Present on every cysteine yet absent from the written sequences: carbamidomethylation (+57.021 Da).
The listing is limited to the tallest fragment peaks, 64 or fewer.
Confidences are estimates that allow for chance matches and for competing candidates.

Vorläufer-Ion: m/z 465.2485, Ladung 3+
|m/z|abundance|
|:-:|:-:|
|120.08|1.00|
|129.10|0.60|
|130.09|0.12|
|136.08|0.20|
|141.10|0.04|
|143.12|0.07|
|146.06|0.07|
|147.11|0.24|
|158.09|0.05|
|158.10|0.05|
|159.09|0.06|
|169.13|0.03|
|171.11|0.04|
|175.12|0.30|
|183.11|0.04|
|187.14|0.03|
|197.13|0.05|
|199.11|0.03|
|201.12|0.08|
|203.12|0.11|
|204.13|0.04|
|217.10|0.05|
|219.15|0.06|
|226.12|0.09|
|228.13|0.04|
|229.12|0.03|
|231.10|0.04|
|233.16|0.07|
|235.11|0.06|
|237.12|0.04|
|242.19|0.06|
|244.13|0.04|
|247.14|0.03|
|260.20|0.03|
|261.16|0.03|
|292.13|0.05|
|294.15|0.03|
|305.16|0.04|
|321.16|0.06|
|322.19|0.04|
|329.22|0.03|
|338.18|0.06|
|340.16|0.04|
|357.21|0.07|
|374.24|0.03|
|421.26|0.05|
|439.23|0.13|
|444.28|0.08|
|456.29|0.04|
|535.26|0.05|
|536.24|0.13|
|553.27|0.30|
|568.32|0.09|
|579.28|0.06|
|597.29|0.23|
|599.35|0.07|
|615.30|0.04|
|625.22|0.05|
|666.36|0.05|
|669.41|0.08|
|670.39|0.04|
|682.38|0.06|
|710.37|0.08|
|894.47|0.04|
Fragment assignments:
y(1)+ +R 175.12
y(2)+ +Y 338.18
y(3)+ +T 439.23
y(4)+ +N 553.27
y(5)+ +L 666.36
y(7)+ +DI 894.47
y(9)++ +LK 568.32
b(5)+ 615.30
y(1)-NH3+ 158.09
y(2)-NH3+ 321.16
y(4)-H2O+ 535.26
y(4)-NH3+ 536.24
b(5)-H2O+ 597.29
b(6)-H2O+ 710.37
a(2)+ 231.10
int. LKD 357.21
immonium Y 136.08
Leading candidate: EELKDILNTYR
Estimated probability: 99%
Chemical formula: C61H100N16O21; Calculated monoisotopic mass: 1392.7249 Da; Error: -0.9 ppm; Intensity explained: 32%; Cleavages seen: 8 of 10; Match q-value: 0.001; Protein match: Lysine--tRNA ligase (lysS, Q73JY6); Measured neutral mass: 1392.724 Da; Order taken from the database: L3-K4

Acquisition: Origin (species): Treponema denticola ATCC 35405. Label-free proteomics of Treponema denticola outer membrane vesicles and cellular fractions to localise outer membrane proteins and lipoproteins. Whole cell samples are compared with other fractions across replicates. Conditions of this sample: strain: ATCC 35405. Protein digestion was performed with trypsin. Source instrument: Q Exactive.